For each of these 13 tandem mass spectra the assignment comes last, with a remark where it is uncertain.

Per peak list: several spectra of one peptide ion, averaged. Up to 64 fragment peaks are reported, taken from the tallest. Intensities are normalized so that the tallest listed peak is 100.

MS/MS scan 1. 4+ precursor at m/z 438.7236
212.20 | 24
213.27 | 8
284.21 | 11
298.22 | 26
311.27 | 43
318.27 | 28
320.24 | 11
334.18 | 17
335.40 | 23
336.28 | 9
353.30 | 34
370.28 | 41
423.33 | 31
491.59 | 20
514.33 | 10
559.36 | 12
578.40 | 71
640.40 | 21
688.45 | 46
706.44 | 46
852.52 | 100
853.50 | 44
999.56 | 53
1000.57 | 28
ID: NSNVPAGLFFQHAGHR - 0.90
Modifications: none
Formula: C78H114N26O21
Theoretical neutral mass: 1750.8652 Da
Intensity explained: 48%
Order taken from the database: N1-G7, Q11-R16
Identified fragments:
ion	m/z
y7	852.52
y8	999.56
y7 M+1	853.50
y6(2+)	353.30
y4-NH3	423.33
y8 M+1	1000.57
b3-H2O	298.22
b7	640.40
y8(3+)	334.18
y5-H2O	559.36

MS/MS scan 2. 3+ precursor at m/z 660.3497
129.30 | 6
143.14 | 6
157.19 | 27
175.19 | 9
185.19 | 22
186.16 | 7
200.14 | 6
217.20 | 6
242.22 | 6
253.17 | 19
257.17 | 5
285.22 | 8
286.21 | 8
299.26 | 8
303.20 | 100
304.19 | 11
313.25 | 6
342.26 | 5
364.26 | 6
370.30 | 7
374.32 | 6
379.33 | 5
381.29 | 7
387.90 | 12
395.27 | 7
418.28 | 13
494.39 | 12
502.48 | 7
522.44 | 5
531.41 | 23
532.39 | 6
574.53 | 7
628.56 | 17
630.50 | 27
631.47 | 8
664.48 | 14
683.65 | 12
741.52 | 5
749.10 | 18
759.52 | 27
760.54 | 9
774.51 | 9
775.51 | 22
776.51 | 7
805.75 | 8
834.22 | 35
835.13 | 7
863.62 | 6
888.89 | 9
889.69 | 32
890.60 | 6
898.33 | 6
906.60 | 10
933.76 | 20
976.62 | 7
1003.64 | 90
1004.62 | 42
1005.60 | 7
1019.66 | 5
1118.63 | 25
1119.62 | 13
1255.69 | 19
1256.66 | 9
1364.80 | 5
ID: LAQGILQHDPFEVLDQR - 0.99
Modifications: none
Formula: C88H139N25O27
Theoretical neutral mass: 1978.0272 Da
Intensity explained: 69%
Order taken from the database: L6-Q7
Identified fragments:
ion	m/z
y2	303.20
y8	1003.64
y8 M+1	1004.62
y14(2+)	834.22
y6	759.52
a2 or y1-H2O	157.19
y5	630.50
y9	1118.63
y4	531.41
b2	185.19
y16(2+)	933.76
y10	1255.69
y12(2+)	749.10
y10(2+)	628.56
y3	418.28
y9 M+1	1119.62
y11-H2O(2+)	683.65
y7	906.60
y1	175.19
y10 M+1	1256.66
y6 M+1	760.54
y2-NH3	286.21
y5 M+1	631.47
y13(2+)	805.75
y8(2+)	502.48
b4	370.30
b9	976.62
y4 M+1	532.39
y15(2+)	898.33
b3	313.25
y6-H2O	741.52
a4	342.26

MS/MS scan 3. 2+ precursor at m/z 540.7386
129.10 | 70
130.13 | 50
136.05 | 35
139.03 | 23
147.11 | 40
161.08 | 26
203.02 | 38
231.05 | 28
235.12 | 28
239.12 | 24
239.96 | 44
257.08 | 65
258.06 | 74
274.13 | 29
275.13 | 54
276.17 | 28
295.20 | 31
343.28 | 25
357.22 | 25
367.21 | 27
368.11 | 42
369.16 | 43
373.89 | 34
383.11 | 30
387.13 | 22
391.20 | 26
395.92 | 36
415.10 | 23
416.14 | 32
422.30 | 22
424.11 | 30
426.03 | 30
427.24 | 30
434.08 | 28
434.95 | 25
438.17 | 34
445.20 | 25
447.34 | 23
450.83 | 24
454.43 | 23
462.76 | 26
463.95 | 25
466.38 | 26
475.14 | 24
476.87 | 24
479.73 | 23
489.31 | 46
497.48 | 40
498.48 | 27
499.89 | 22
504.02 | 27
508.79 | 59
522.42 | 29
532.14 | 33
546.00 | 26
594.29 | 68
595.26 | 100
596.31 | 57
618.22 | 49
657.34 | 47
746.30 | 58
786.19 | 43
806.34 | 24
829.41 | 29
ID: M[Oxidation]M[Oxidation]EDPAVQK - 0.99
Modifications: oxidation on M1 and oxidation on M2
Formula: C43H73N11O17S2
Theoretical neutral mass: 1079.4627 Da
Intensity explained: 17%
Order taken from the database: M1-E3, D4-P5, A6-V7
Identified fragments:
ion	m/z
y1-H2O	129.10
y2-H2O	257.08
y2	275.13
y6	657.34
y1	147.11
b3	424.11
y4	445.20
y3-NH3	357.22
b7	806.34

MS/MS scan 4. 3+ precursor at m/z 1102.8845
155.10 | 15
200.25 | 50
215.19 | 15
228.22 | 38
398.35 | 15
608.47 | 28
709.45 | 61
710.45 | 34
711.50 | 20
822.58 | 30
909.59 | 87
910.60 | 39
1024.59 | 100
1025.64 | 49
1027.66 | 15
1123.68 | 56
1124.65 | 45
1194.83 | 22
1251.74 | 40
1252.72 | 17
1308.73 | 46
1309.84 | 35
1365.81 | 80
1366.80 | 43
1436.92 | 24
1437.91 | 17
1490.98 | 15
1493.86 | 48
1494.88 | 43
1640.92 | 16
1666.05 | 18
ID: NLVAQFGLLHSDQ[Deamidated]ELFGAGGGAVDSITAQYAR - 0.50; NLVAQ[Deamidated]FGLLHSDQELFGAGGGAVDSITAQYAR - 0.45
Too few site-determining ions to place the modification firmly.
Identified fragments for the first candidate:
ion	m/z
y9	1024.59
y8	909.59
y14	1365.81
y6	709.45
y10	1123.68
a2	200.25
y9 M+1	1025.64
y16	1493.86
y13	1308.73
y10 M+1	1124.65
y14 M+1	1366.80
y16 M+1	1494.88
y12	1251.74
y8 M+1	910.60
b2	228.22
y13 M+1	1309.84
y6 M+1	710.45
y7	822.58
y5	608.47
y15	1436.92
y11	1194.83
y12 M+1	1252.72
y15 M+1	1437.91
y17	1640.92
y29(2+)	1490.98
y30(3+)	1027.66
b4	398.35

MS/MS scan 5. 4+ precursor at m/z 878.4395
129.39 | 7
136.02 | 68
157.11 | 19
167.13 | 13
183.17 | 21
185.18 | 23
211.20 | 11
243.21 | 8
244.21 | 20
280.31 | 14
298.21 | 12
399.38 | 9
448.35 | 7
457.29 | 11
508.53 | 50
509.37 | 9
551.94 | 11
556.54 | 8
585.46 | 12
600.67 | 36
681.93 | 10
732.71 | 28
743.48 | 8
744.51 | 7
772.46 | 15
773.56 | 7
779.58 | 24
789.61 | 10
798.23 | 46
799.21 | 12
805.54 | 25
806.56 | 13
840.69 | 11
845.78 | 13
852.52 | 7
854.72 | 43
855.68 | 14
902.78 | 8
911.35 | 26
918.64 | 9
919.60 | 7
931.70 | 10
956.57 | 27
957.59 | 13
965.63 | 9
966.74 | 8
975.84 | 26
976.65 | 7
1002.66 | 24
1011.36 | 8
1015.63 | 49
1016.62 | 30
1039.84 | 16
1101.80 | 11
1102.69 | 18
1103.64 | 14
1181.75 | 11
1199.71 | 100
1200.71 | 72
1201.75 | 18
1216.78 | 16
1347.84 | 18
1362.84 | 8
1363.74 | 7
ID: PSITTNEIDAAVHNMIIEAGAYPSPLGYHGFPK - 0.99
Modifications: none
Formula: C159H240N40O48S
Theoretical neutral mass: 3509.7289 Da
Intensity explained: 70%
Order taken from the database: P1-S2, T5-E7, I8-N14, G27-Y28, G30-F31, P32-K33
Identified fragments:
ion	m/z
y11	1199.71
y11 M+1	1200.71
imm. Y	136.02
y9(2+)	508.53
y9	1015.63
b15(2+)	798.23
b16(2+)	854.72
y11(2+)	600.67
y9 M+1	1016.62
b14(2+)	732.71
b18(2+)	975.84
b17(2+)	911.35
y7	805.54
b2	185.18
y2	244.21
a2	157.11
y10	1102.69
b20(2+)	1039.84
y10 M+1	1103.64
b3-H2O	280.31
b2-H2O	167.13
y7 M+1	806.56
b3	298.21
y5	585.46
y10(2+)	551.94
y11-H2O	1181.75
y12(2+)	681.93
y8	918.64
b4	399.38
y17(2+)	902.78
y12	1362.84
b7	743.48
b19(2+)	1011.36
y4	448.35
y12 M+1	1363.74

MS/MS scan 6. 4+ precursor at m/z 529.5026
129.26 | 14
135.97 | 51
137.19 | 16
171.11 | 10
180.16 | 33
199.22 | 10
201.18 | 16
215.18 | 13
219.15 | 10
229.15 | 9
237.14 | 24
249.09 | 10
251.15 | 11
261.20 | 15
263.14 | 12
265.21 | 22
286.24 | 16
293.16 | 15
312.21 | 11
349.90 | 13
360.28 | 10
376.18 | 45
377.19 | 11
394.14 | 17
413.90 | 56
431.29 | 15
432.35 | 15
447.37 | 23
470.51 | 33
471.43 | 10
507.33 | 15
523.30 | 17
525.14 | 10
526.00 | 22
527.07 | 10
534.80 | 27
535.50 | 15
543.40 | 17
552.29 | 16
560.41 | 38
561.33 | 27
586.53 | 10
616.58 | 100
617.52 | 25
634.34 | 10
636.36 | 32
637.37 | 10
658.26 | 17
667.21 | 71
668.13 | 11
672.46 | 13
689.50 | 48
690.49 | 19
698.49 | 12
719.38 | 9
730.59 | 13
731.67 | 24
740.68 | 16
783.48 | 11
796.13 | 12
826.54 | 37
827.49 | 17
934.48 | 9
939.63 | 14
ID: LM[Oxidation]DMEFTYELHELSGRK - 0.95
Modifications: oxidation on M2
Formula: C92H143N23O30S2
Theoretical neutral mass: 2113.9813 Da
Intensity explained: 57%
Order taken from the database: L1-M2, G15-K17
Identified fragments:
ion	m/z
y10(2+)	616.58
y11(2+)	667.21
y7(2+)	413.90
imm. Y	135.97
y6	689.50
b3	376.18
y5	560.41
y7	826.54
y8(2+)	470.51
b5	636.36
y9(2+)	534.80
y4	447.37
y6 M+1	690.49
y5-NH3	543.40
y7 M+1	827.49
y2-NH3	286.24
y12(2+)	740.68
b2	261.20
b4	507.33
y8	939.63
y6-NH3	672.46
b3 M+1	377.19
b6	783.48
y3	360.28
b5 M+1	637.37
p-H2O(4+)	525.14

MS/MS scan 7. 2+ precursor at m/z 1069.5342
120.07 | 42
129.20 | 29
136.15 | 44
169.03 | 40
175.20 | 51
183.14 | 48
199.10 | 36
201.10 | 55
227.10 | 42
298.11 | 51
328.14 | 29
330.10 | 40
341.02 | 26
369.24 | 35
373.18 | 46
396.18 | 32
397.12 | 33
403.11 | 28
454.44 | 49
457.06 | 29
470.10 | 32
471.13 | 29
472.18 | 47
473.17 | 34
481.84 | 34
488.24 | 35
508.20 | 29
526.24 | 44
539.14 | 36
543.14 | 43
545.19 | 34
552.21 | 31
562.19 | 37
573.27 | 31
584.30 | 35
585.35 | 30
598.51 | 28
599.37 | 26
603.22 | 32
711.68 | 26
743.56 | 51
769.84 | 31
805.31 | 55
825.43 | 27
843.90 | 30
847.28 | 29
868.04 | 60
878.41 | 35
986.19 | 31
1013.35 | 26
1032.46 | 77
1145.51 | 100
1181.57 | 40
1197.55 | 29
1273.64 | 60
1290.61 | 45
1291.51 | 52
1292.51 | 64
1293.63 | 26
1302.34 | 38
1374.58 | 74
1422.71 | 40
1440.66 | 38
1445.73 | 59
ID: LSYSEIATQLNLSDDDVVR - 0.99
Modifications: none
Formula: C91H148N24O35
Theoretical neutral mass: 2137.0539 Da
Intensity explained: 36%
Order taken from the database: Y3-I6, N11-L12, S13-D14
Identified fragments:
ion	m/z
y10	1145.51
y9	1032.46
y12	1374.58
y11	1273.64
y13	1445.73
y7	805.31
b2	201.10
y1	175.20
b2-H2O	183.14
y3	373.18
imm. Y	136.15
b5-H2O	562.19
y4	488.24
y5	603.22
a5	552.21
y10(2+)	573.27
y9-H2O(2+) or y9-NH3(2+)	508.20
b8-H2O	847.28
y18(2+)	1013.35

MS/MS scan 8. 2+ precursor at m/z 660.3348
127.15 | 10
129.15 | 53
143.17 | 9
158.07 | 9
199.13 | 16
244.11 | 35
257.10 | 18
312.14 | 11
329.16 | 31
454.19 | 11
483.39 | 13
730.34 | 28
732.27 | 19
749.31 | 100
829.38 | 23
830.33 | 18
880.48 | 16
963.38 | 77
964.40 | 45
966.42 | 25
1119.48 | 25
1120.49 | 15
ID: LSGVDVGIDMGTR - 0.90
Modifications: none
Formula: C54H94N16O20S
Theoretical neutral mass: 1318.6551 Da
Intensity explained: 55%
Order taken from the database: L1-S2, G3-V4, D5-V6, G7-R13
Identified fragments:
ion	m/z
y7	749.31
y9	963.38
y9 M+1	964.40
a4	329.16
y11	1119.48
y7-NH3	732.27
y11 M+1	1120.49
b5-H2O	454.19
y1-NH3	158.07

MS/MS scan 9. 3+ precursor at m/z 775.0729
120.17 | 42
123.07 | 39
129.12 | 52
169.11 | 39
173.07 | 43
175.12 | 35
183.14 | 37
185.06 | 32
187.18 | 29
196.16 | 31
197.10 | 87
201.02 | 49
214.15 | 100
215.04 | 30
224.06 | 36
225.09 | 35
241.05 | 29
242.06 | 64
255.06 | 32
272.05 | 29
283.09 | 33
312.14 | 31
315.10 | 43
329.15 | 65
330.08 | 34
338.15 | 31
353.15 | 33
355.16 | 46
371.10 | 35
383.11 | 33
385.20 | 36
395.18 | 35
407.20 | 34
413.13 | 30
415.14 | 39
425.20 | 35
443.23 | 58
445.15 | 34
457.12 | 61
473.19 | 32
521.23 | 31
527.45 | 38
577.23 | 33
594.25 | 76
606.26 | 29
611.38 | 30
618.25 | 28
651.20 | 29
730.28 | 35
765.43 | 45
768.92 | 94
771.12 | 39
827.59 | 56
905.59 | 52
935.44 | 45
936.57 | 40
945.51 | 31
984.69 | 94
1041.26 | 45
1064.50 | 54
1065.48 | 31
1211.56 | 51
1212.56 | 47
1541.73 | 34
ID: QLISAGVLSELFEN[Deamidated]NIHQGPR - 0.50; QLISAGVLSELFENN[Deamidated]IHQGPR - 0.45
Too few site-determining ions to place the modification firmly.
Identified fragments for the first candidate:
ion	m/z
a2	214.15
y5	594.25
y3	329.15
b2	242.06
y4	457.12
b3	355.16
imm. F	120.17
y13(2+)	771.12
b2-H2O	224.06
y1	175.12
y13	1541.73
y9	1065.48
y2	272.05
y18-H2O(3+) or b7-H2O	651.20

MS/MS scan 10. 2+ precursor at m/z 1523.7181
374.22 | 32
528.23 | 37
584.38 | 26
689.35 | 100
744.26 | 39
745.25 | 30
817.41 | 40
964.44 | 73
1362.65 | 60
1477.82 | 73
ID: NDGFVEVLAAQQSPDNPNWFQGTADAVR - 0.60
Identified fragments:
ion	m/z
y7	689.35
y9	964.44
y8	817.41
b7-NH3	744.26

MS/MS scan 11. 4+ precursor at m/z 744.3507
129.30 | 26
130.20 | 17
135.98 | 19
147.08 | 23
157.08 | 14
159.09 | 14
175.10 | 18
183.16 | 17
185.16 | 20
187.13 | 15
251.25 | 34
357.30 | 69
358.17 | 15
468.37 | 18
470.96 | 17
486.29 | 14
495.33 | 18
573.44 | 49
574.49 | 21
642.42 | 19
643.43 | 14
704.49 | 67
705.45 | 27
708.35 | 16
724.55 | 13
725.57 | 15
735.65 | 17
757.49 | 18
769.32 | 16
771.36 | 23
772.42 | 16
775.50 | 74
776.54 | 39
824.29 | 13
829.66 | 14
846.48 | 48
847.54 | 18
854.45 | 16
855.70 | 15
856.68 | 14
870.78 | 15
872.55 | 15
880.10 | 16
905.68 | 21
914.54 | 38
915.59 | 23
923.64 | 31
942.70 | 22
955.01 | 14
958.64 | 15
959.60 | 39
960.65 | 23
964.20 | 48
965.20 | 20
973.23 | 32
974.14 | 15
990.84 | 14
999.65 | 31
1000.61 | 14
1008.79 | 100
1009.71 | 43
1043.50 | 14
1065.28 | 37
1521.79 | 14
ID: LHDEFETSMSDDLHTSVALAAMSEPLK - 0.99
Modifications: none
Formula: C127H200N32O46S2
Theoretical neutral mass: 2973.3736 Da
Intensity explained: 66%
Taxon: Zea mays
Order taken from the database: L1-H2, D3-E4, S8-H14, P25-L26
Identified fragments:
ion	m/z
y19(2+) or b18(2+)	1008.79
y7	775.50
y3	357.30
y6	704.49
y5	573.44
b17-H2O(2+)	964.20
y8	846.48
y7 M+1	776.54
y9	959.60
b16-H2O(2+)	914.54
b19(2+)	1065.28
b2	251.25
b17(2+)	973.23
b18-H2O(2+) or y19-H2O(2+)	999.65
b16(2+)	923.64
y6 M+1	705.45
y9 M+1	960.65
b6	771.36
y1	147.08
y5 M+1	574.49
b5	642.42
y4-H2O	468.37
y7-H2O	757.49
y8 M+1	847.54
b4	495.33
y21(3+)	735.65
b15(2+)	880.10
b7-H2O	854.45
y24(3+) or b15-H2O(2+)	870.78
b7	872.55
y3 M+1	358.17
y4	486.29
b14(2+)	829.66

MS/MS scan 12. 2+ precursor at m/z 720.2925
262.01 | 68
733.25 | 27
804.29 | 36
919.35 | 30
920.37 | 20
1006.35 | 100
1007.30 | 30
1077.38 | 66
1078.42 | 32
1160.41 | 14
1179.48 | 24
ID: M[Oxidation]NTASDAEEC[Carbamidomethyl]APK - 0.99
Modifications: oxidation on M1 and carbamidomethylation on C10
Formula: C55H90N16O25S2
Theoretical neutral mass: 1438.5704 Da
Intensity explained: 100%
Order taken from the database: M1-N2, E8-K13
Identified fragments:
ion	m/z
y9	1006.35
b2	262.01
y10	1077.38
y7	804.29
y10 M+1	1078.42
y8	919.35
y9 M+1	1007.30
y6	733.25
b11-NH3	1179.48
y8 M+1	920.37
y11-H2O	1160.41

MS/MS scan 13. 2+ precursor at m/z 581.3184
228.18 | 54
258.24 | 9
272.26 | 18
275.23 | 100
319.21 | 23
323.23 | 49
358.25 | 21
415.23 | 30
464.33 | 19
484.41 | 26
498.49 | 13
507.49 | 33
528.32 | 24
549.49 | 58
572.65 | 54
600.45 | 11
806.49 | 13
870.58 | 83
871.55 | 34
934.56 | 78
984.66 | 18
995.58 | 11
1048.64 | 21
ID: LNGM[Oxidation]LINDKK - 0.90
Modifications: oxidation on M4
Formula: C49H88N14O16S
Theoretical neutral mass: 1160.6223 Da
Intensity explained: 48%
Order taken from the database: G3-D8
Identified fragments:
ion	m/z
y2	275.23
y8	934.56
b2	228.18
p-H2O(2+)	572.65
b4-NH3	415.23
b5-NH3	528.32
y9	1048.64
y5-NH3	600.45
y2-NH3	258.24

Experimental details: The sample analysed here came from Zea mays. Peptide fragmentation: HCD. Fragments were measured at unit resolution, so match them within 0.5 m/z.